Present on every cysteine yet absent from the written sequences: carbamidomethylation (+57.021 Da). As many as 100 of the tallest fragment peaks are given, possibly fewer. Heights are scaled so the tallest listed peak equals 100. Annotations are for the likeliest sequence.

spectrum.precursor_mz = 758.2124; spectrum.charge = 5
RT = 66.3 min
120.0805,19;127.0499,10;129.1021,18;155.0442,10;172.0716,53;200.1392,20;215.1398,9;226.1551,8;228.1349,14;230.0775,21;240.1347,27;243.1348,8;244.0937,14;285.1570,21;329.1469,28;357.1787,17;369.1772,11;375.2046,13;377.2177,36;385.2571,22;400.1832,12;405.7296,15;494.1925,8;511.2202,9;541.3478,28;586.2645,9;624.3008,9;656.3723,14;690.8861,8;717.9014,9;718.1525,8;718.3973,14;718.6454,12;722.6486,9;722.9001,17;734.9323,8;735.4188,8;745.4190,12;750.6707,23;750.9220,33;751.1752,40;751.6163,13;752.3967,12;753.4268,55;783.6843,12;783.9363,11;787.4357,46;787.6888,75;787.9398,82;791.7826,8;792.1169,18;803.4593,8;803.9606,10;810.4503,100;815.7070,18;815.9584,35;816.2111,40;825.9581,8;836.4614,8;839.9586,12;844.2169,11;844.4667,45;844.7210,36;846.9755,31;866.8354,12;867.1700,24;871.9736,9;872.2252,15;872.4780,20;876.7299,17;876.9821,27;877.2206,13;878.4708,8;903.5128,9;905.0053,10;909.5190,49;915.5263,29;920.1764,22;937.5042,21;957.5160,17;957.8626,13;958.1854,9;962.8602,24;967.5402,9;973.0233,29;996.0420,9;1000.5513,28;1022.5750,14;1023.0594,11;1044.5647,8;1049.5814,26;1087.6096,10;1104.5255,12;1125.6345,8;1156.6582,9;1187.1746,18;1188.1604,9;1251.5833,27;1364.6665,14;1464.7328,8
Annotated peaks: 745.42 y6+; 915.53 y8+ +GL; 1156.66 y10+ +QL; 734.93 y13++ +IAQ; 803.46 y14++ +H; 846.98 y15++ +S; 903.51 y16++ +I; 967.54 y17++ +Q; 1187.17 y21++; 791.78 y21+++; 866.84 y23+++ +PK; 920.18 y24+++ +C; 962.86 y25+++ +Q; 1000.55 y26+++ +L; 1049.58 y27+++ +F; 172.07 b2+ +GN; 285.16 b3+ +L; 958.19 b25+++; 1022.58 y18-H2O++; 1023.06 y18-NH3++; 155.04 b2-NH3+; 511.22 b5-NH3+; 624.30 b6-NH3+; 357.18 NLE internal; 375.20 NLF internal; 120.08 imm(F); 792.12 y21+++ isotope; 803.96 y14++ isotope; 867.17 y23+++ isotope
Candidates:
1) GNLENLFLQCPKPTLQQISHIAQQLGLEKDVVR, 99%
Modified residues: only the fixed ones | Formula: C167H276N48O50S | Theoretical neutral mass: 3786.0251 Da | Precursor mass error: +0.1 ppm | Explained intensity: 25% | Cleavages seen: 16 of 32 | Protein match: POU domain, class 5, transcription factor 1 (POU5F1, Q01860) | Measured neutral mass: 3786.026 Da | Residues whose order the peaks leave open: G1-N2, E4-L6, P11-K12, P13-Q16, I21-Q23, Q24-L25, G26-L27, E28-R33

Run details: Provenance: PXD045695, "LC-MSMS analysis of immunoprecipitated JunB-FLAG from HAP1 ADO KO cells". Origin (species): Homo sapiens. The sample: strain: HAP1; material: cells; genotype: ADO knockout, transfected with JUNB-FLAG plasmid; health: chronic myelogenous leukemia derived cell line; treatment: non-targeting control siRNA; dose: 25 nM siRNA; medium: IMDM; extract: JUNB-FLAG immunoprecipitation (Flag-Trap), Arg-C digest. The measurements used Orbitrap Eclipse as the mass spectrometer and HCD for fragmentation.